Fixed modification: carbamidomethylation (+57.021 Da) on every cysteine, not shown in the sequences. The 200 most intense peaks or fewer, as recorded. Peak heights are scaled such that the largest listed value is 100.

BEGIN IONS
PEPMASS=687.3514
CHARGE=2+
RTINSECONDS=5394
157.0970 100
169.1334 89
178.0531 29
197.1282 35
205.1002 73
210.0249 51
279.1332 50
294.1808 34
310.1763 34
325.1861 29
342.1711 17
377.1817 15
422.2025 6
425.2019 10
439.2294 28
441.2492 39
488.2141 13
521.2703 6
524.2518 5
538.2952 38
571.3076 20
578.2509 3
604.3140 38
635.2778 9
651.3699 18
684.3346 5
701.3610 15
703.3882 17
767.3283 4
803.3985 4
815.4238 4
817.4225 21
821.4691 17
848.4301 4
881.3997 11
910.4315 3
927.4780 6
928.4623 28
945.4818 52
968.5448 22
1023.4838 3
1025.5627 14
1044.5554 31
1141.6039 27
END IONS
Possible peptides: {"TMPVQNVYFFK": 0.99}
Mods: none | Calculated monoisotopic mass: 1372.6849 Da | Share of listed intensity explained: 47% | Cleavages seen: 8 of 10 | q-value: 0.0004 | Observed mass: 1372.688 Da | Residues whose order the peaks leave open: T1-M2, F10-K11
Assignments: 205.1002 a2+, 294.1808 y2+, 325.1861 PVQ internal, 377.1817 NVY internal, 439.2294 PVQN internal, 441.2492 y3+, 524.2518 NVYF internal, 538.2952 PVQNV internal, 571.3076 y9++, 604.3140 y4+, 701.3610 PVQNVY internal, 703.3882 y5+, 817.4225 y6+, 928.4623 y7-NH3+, 945.4818 y7+, 1044.5554 y8+, 1141.6039 y9+

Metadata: In terms of species, the sample is from Salmo salar. Conditions of this sample: material: blood plasma. Protein cleavage by trypsin. Source instrument: Q Exactive.